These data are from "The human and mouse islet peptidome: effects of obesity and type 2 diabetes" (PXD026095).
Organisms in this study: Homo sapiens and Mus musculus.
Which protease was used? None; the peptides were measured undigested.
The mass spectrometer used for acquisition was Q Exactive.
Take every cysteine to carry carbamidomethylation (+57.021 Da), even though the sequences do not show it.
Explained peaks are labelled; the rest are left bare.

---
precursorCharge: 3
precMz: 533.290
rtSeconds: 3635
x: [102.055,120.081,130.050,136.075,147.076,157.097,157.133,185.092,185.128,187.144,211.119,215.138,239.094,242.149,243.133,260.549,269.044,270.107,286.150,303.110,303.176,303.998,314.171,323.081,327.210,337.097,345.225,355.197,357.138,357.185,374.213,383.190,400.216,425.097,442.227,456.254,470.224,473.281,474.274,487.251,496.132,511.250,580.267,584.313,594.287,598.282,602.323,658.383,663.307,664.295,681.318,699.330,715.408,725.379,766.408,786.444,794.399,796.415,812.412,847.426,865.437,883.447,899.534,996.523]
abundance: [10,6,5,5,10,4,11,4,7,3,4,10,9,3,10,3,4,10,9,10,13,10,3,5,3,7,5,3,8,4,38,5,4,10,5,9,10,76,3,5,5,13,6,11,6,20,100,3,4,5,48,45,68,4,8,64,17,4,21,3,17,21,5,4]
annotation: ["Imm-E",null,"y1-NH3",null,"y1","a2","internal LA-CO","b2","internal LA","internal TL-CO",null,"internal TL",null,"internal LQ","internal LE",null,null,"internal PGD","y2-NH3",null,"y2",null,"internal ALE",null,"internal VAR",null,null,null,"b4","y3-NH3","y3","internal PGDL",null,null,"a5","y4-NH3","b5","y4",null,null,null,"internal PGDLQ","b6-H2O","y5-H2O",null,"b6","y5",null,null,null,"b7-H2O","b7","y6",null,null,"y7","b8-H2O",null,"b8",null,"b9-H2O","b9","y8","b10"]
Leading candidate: SPGDLQTLALEVARQ (confidence 0.99)
Mods: none
Matched intensity: 84%
Backbone bonds with an ion: 12 of 14
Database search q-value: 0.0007
Protein: Insulin-1 (Ins1, P01325)
Location: 71-85
Protein's organism: Mus musculus
Neutral mass: 1596.848 Da
Order taken from the database: S1-P2, G3-D4